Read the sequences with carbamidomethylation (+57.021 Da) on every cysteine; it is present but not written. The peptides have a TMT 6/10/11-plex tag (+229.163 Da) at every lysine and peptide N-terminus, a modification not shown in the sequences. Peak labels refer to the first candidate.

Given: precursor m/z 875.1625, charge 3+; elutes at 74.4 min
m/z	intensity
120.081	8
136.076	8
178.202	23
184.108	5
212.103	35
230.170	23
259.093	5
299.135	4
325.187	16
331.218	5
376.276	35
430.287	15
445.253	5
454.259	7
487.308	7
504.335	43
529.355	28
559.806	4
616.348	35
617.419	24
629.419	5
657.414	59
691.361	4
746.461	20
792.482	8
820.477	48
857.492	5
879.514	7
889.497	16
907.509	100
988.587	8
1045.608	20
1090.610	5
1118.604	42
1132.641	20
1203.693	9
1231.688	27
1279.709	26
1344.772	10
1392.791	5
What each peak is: 376.276 is y1, 504.335 is y2, 617.419 is y3, 746.461 is y4, 988.587 is y6, 1045.608 is y7, 1132.641 is y8, 1279.709 is y9, 1392.791 is y10, 331.218 is b1, 430.287 is b2, 529.355 is b3, 657.414 is b4, 820.477 is b5, 907.509 is b6, 1118.604 is b8, 1231.688 is b9, 1344.772 is b10, 487.308 is y2-NH3, 857.492 is y5-H2O, 889.497 is b6-H2O, 629.419 is a4, 792.482 is a5, 879.514 is a6, 1090.610 is a8, 1203.693 is a9, 184.108 is int. PN-CO, 212.103 is int. PN, 259.093 is int. EE, 299.135 is int. SPN, 325.187 is int. PNL, 120.081 is imm(F), 136.076 is imm(Y), 230.170 is intact tag
Plausible peptides:
1. TVVQYSPNLIFSGIEEIQK	very strong, 99%
Modified residues: only the fixed ones
Calculated mass: 2622.4674 Da
Species: Mus musculus
Observed mass: 2622.466 Da
Order not shown by the fragments: P7-N8, I14-E15

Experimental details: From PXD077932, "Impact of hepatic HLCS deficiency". Species of origin: Mus musculus. Conditions of this sample: run type: fraction series; material: liver; genotype: Hlcs floxed; time: 24 h fasted; tmt mix: eGFP-injected control and iCre-injected Hlcs liver knockout; fraction: 10. Proteins were proteolysed with trypsin. For these measurements the instrument was Orbitrap Fusion Lumos and fragmentation was done by HCD.